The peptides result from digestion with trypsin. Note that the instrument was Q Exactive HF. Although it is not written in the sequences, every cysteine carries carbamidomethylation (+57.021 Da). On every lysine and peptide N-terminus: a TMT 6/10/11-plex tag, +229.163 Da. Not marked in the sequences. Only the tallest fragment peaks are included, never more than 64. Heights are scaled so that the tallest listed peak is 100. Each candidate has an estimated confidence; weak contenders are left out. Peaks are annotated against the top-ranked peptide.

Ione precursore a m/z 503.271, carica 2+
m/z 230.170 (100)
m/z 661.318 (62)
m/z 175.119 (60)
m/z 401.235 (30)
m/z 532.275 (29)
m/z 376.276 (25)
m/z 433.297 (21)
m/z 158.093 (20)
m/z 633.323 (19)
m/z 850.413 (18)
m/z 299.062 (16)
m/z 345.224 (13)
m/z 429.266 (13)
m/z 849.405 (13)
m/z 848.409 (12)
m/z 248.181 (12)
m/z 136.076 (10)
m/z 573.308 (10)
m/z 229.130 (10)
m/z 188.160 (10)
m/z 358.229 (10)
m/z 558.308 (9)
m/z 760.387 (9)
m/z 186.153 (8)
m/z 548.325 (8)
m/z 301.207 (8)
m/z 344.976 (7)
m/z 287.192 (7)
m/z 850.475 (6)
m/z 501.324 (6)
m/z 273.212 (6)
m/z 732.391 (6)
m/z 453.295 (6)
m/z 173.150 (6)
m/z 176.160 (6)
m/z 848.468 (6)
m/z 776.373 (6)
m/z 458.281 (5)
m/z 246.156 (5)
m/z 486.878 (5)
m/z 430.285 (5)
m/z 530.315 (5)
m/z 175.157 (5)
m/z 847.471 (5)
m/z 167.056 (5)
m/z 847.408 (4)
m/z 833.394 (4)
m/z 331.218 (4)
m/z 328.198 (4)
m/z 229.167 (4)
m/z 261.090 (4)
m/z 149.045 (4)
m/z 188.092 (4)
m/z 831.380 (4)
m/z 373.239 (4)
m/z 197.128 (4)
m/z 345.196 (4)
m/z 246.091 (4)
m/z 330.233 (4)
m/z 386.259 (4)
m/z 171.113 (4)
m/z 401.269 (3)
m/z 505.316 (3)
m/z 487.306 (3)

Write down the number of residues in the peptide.
Length: 7 residues.

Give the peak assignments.
- y1, 175.12
- y2, 246.16
- y3, 345.22
- b1, 287.19
- b2, 401.24
- b3, 532.28
- b4, 661.32
- b5, 760.39
- y1-NH3, 158.09
- y2-NH3, 229.13
- y3-NH3, 328.20
- a2, 373.24
- a4, 633.32
- a5, 732.39
- intact tag, 230.17

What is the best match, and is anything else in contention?
GNMEVAR
Confidence in the match: 0.99